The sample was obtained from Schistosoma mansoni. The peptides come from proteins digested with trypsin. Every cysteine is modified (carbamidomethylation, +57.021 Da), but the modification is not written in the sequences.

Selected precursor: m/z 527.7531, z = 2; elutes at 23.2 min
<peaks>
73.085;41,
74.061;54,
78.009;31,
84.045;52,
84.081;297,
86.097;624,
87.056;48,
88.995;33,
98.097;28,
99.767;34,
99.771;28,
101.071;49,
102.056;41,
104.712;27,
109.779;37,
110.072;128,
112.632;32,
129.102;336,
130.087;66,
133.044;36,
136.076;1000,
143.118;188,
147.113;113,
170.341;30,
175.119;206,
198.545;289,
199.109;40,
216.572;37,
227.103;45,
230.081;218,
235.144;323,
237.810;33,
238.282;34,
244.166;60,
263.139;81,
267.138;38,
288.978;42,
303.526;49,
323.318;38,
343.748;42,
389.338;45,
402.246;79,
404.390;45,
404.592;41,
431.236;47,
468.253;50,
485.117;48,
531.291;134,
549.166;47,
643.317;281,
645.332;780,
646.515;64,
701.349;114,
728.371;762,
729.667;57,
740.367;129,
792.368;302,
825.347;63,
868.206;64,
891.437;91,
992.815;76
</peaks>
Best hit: VYM(ox)NENIR (0.99)
Modified residues: oxidation on M3
Calculated monoisotopic mass: 1053.4913 Da
Intensity explained: 55%
From protein: C2 domain-containing protein (A0A5K4F3F5)
Taxon: Schistosoma mansoni
Precursor neutral mass: 1053.492 Da
Residues whose order the peaks leave open: V1-Y2, N6-I7
Explained peaks: 175.119 y1 | 402.246 y3 | 531.291 y4 | 645.332 y5 | 792.368 y6 | 263.139 b2 | 728.371 y6-CH4SO | 891.437 y7-CH4SO | 235.144 a2 | 84.045 E-H2O immonium | 86.097 L/I immonium | 87.056 N immonium | 102.056 E immonium | 136.076 Y immonium